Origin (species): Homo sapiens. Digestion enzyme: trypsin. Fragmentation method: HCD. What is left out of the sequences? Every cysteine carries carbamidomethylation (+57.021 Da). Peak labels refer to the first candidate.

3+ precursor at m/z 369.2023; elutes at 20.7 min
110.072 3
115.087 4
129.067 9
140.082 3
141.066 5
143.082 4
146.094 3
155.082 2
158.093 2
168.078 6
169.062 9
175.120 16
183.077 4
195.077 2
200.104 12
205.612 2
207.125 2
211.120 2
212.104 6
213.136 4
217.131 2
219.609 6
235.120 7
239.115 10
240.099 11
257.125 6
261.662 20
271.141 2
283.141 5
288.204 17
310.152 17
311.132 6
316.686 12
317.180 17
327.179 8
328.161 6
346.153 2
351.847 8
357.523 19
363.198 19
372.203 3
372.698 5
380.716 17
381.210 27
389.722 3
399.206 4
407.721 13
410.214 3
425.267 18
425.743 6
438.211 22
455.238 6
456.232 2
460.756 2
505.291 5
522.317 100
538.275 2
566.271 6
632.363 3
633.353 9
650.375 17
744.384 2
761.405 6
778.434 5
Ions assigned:
- y_1, 175.120
- y_2, 288.204
- y_3, 425.267
- y_3^2+, 213.136
- y_4, 522.317
- y_4^2+, 261.662
- y_5, 650.375
- y_6, 778.434
- y_6^2+, 389.722
- y_8^2+, 460.756
- b_3, 257.125
- b_4, 328.161
- y_4-NH3, 505.291
- y_5-NH3, 633.353
- y_5-NH3^2+, 317.180
- y_6-NH3, 761.405
- y_6-NH3^2+, 381.210
- b_2-H2O, 168.078
- b_2-NH3, 169.062
- b_3-H2O, 239.115
- b_3-NH3, 240.099
- b_4-H2O, 310.152
- b_5-H2O, 438.211
- b_6-H2O, 566.271
- a_2, 158.093
- p-H2O^3+, 363.198
- internal AA-CO, 115.087
- internal GA, 129.067
- internal AA, 143.082
- internal AQ, 200.104
- internal PH-CO, 207.125
- internal PH, 235.120
- internal AAQ, 271.141
- imm H, 110.072
Sequences that fit:
  QGAAQQPHLR: 0.99
Modified residues: none
Molecular formula: C46H76N18O14
Share of listed intensity explained: 72%
Protein: E3 ubiquitin-protein ligase RNF135 (RNF135, Q8IUD6)
Residues: 64-73
Organism: Homo sapiens